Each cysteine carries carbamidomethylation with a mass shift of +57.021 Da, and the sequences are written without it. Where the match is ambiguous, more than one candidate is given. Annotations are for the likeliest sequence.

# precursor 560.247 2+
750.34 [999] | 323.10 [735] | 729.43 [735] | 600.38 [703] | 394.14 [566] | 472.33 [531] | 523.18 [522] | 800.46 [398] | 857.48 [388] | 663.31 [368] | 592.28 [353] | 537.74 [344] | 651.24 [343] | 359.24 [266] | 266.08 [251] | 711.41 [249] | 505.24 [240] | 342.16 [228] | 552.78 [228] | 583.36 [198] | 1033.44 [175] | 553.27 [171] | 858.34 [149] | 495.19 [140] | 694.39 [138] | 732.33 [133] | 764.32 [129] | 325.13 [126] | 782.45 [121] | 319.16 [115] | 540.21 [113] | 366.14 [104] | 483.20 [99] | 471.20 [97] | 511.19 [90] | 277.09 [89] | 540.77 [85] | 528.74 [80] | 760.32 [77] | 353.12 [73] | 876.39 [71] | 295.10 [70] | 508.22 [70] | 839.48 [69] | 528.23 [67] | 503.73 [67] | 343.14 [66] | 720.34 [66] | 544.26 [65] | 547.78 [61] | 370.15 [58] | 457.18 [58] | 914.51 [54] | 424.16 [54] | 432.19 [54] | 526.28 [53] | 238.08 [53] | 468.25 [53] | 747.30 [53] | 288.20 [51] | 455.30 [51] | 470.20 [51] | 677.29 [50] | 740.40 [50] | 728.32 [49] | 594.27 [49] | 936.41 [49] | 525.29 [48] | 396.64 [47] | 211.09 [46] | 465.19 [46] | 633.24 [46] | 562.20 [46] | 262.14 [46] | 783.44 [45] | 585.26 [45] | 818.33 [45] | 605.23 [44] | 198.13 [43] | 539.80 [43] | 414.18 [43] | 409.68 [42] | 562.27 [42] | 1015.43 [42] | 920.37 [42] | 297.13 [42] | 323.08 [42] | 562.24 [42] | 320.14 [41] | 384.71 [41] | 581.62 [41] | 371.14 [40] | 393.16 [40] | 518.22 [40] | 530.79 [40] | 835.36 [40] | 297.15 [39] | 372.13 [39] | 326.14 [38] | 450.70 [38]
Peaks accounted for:
ion	m/z
y2	262.14
y3	319.16
S(-h2o)WS-H2O internal	325.13
a3	342.16
S(-h2o)WS internal	343.14
b3-NH3	353.12
b3	370.15
S(-h2o)WSA internal	414.18
WSAS internal	432.19
b4	457.18
y4	505.24
b5-NH3	511.19
b5	528.23
y5	592.28
y6	663.31
y7-H2O	732.33
y7	750.34
b8	858.34
y8	936.41
Peptide call: NS(-h2o)WSASWGDK (85%)
Mods: dehydration on S2
Molecular formula: C50H66N14O16
Calculated mass: 1118.4781 Da
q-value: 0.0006

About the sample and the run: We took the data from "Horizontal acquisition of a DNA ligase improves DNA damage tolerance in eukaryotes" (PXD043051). Sample origin: Adineta vaga. The sample: material: whole animal soluble protein extract. The protease used was trypsin. The experiment used timsTOF Pro as its mass spectrometer.